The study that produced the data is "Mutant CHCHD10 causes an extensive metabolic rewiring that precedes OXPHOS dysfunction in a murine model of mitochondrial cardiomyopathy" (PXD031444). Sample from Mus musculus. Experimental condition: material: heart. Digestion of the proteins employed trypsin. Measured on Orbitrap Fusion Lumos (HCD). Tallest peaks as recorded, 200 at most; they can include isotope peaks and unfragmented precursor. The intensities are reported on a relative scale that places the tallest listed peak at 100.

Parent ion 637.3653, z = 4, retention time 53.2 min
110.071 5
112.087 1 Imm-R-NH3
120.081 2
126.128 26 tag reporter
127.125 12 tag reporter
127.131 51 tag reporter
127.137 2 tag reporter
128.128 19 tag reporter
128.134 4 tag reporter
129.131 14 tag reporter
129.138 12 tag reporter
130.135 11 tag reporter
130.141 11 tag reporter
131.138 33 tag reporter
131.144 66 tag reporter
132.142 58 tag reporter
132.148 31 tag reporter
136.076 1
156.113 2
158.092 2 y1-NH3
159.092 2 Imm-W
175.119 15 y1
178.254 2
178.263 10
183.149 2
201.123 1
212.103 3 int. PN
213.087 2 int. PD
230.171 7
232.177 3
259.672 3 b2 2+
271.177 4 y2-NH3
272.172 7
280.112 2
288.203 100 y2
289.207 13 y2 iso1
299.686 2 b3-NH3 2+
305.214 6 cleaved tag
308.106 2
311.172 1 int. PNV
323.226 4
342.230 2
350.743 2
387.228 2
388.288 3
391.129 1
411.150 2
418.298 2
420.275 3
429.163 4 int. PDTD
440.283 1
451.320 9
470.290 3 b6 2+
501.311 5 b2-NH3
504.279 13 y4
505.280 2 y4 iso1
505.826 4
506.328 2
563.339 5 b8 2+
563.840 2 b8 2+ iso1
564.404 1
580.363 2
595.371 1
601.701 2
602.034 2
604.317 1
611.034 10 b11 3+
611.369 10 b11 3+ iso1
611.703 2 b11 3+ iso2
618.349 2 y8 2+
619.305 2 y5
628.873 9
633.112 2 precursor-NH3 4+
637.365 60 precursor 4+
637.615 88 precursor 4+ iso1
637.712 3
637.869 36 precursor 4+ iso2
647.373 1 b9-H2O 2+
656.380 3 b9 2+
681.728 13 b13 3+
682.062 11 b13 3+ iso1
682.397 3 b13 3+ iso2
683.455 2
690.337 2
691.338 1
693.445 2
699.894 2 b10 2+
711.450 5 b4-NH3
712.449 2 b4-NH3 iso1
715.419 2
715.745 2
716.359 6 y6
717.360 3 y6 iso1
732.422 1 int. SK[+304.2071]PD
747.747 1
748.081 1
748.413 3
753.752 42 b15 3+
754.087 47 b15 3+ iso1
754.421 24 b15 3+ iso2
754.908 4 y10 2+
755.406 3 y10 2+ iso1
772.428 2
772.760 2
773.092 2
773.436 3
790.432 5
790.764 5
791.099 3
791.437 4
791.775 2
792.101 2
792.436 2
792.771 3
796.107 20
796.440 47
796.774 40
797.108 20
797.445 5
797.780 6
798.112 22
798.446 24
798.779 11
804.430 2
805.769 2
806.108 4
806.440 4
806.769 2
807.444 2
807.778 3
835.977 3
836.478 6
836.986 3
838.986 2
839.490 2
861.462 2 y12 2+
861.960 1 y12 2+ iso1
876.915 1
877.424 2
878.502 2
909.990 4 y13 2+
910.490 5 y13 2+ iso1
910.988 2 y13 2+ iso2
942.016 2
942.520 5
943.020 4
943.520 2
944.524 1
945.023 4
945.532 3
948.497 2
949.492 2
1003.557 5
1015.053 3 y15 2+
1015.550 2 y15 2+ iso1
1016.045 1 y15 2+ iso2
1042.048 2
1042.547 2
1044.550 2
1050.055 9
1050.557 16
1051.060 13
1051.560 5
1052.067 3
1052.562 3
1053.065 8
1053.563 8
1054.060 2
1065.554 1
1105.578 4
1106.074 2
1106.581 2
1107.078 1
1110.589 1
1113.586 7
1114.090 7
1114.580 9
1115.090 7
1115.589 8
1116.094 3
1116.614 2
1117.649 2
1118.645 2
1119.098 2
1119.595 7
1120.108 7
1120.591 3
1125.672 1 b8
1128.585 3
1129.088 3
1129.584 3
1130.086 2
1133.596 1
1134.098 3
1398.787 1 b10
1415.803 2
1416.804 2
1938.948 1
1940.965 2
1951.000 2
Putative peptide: [+304.2071]-GRPIPNVSWSK[+304.2071]PDTDLR
Chance of being right: 99%
Modified residues: a TMTpro tag on the N-terminus and a TMTpro tag on K11; Error: +2.3 ppm; Backbone bonds with an ion: 13 of 16; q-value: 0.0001; Protein's organism: Mus musculus; Order not fixed by the main ion series: G1-R2, P3-I4, T14-D15